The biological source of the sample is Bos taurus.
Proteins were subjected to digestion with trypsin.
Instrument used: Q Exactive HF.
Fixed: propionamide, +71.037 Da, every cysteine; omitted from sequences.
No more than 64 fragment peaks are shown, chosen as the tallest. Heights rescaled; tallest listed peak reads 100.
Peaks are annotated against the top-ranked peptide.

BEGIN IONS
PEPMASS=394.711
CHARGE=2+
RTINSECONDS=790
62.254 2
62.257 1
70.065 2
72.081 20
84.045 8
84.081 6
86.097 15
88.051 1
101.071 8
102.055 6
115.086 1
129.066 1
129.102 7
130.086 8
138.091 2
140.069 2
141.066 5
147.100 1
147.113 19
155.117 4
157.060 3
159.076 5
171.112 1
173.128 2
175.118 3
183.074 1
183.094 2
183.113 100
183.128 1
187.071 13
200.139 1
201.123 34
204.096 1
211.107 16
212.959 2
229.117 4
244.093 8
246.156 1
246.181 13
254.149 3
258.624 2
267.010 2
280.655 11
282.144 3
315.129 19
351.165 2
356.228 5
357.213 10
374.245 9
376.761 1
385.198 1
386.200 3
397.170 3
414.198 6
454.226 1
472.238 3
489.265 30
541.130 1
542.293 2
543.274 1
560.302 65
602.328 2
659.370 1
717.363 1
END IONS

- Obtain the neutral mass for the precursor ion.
  787.407 Da, the result of (m/z minus 1.00728) times 2.

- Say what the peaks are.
  y1 = 147.11, y2 = 246.18, y4 = 489.27, y5 = 560.30, y5(2+) = 280.66, y6 = 659.37, b2 = 229.12, y1-H2O = 129.10, y1-NH3 = 130.09, y3-H2O = 356.23, y3-NH3 = 357.21, y4-NH3 = 472.24, y5-H2O = 542.29, y5-NH3 = 543.27, b2-H2O = 211.11, b3-H2O = 282.14, b4-H2O = 397.17, a1 = 102.06, a2 = 201.12, precursor-NH3(2+) = 386.20, internal AD-CO = 159.08, internal VA = 171.11, internal AD = 187.07, internal DQ = 244.09, internal ADQ = 315.13, internal VADQ = 414.20, immonium V = 72.08, immonium E-H2O = 84.05, immonium K-NH3 = 84.08, immonium Q = 101.07

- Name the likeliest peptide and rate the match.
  {"EVADQVK": "near certain, 99%"}

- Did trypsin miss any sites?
  Missed cleavages: none.